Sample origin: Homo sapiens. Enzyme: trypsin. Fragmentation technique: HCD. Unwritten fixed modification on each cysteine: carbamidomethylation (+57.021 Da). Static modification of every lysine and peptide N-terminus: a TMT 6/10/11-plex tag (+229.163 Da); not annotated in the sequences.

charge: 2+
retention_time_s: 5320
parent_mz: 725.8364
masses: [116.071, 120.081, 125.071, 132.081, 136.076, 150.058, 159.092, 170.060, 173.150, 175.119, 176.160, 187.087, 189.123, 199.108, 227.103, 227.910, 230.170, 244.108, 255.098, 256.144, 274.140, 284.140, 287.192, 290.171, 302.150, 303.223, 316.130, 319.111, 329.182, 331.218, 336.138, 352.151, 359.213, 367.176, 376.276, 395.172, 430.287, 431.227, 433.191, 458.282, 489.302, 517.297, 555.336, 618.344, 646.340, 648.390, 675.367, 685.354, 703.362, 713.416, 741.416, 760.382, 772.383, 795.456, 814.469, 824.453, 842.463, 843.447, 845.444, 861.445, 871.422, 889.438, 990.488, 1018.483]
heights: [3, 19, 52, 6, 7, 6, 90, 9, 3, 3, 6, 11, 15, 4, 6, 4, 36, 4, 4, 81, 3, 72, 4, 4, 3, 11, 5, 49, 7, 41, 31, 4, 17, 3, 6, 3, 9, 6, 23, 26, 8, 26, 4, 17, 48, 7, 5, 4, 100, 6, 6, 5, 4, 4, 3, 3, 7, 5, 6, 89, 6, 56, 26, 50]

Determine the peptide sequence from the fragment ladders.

The precursor has m/z 725.8364 and charge 2+, which gives a neutral mass of 1449.658 Da.

From the C-terminus, the y series, with water plus one proton (19.018) as its origin:
y1 150.058: +131.040 = M
y2 336.138: +186.080 = W
y3 433.191: +97.053 = P
Taking the last y ion from MH+ leaves 1017.47 = a gap, not read here

Reading the b ions from the N-terminus, with a proton (1.007) as the start:
b1 331.218: +330.211 = T with the terminal +229.16
b2 517.297: +186.079 = W
b3 646.340: +129.043 = E
b4 703.362: +57.022 = G
b5 889.438: +186.076 = W
b6 1018.483: +129.045 = E
Interval from the last b ion to the full peptide (MH+ less H2O): 414.17 = a gap, not read here

The peptide in the match is TWEGWEPWM, at 1449.659 Da by calculation.

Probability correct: 99%
Ions assigned: 703.362 (b4), 159.092 (imm. W), 861.445 (a5), 256.144 (internal PW-CO), 284.140 (internal PW), 889.438 (b5), 1018.483 (b6), 646.340 (b3), 331.218 (b1), 230.170 (cleaved tag), 336.138 (y2), 990.488 (a6), 517.297 (b2), 433.191 (y3), 618.344 (a3), 303.223 (a1), 489.302 (a2), 150.058 (y1), 227.103 (internal EP), 675.367 (a4), 316.130 (internal WE), 685.354 (b4-H2O), 199.108 (internal EP-CO), 244.108 (internal GW)